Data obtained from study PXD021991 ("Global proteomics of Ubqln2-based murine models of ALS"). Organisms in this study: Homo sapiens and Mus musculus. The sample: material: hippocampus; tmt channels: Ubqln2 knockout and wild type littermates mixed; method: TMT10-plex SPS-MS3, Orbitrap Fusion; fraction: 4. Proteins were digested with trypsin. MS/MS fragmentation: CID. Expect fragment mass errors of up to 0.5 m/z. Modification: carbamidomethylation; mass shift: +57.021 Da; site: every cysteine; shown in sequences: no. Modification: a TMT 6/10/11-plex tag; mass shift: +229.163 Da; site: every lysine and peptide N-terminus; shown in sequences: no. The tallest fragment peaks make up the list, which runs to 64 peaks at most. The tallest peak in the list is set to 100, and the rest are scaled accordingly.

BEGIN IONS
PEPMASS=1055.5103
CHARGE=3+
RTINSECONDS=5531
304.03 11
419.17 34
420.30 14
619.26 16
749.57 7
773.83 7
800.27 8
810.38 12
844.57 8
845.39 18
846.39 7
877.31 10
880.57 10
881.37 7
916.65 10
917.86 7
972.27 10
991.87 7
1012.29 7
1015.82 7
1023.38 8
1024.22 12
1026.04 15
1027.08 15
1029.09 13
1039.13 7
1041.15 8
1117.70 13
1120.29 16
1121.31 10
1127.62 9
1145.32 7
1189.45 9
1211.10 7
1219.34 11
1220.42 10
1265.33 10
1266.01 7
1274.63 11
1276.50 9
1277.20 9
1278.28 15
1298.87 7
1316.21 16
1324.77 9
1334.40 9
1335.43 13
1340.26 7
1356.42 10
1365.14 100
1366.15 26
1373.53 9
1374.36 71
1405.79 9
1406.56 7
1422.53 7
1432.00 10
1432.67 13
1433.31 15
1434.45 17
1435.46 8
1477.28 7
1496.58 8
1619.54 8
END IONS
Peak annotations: [(304.03, "y2+"), (419.17, "y3+"), (619.26, "y5+"), (877.31, "y7+"), (1120.29, "y9+"), (1219.34, "y10+"), (1334.40, "y11+"), (1276.50, "b11+"), (773.83, "b15++"), (845.39, "b17++"), (880.57, "b18++"), (1023.38, "b21++"), (800.27, "b16-H2O++"), (1365.14, "b27-H2O++ or b27-NH3++"), (1432.67, "b13+ or y29++"), (1121.31, "y9+ iso1"), (1220.42, "y10+ iso1")]
Best candidate: ATAQASSSTELGVGGAAAADVDQEETVDER - 0.90
PTMs: only the fixed ones; Elemental formula: C125[13C]4H211N36[15N]O55; Calculated monoisotopic mass: 3163.4956 Da; Matched intensity: 36%; Bond coverage: 11 of 29; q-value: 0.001; Protein: E3 ubiquitin-protein ligase RNF14 (Rnf14, Q9JI90); Location: 158-187; Species: Mus musculus; Measured neutral mass: 3163.509 Da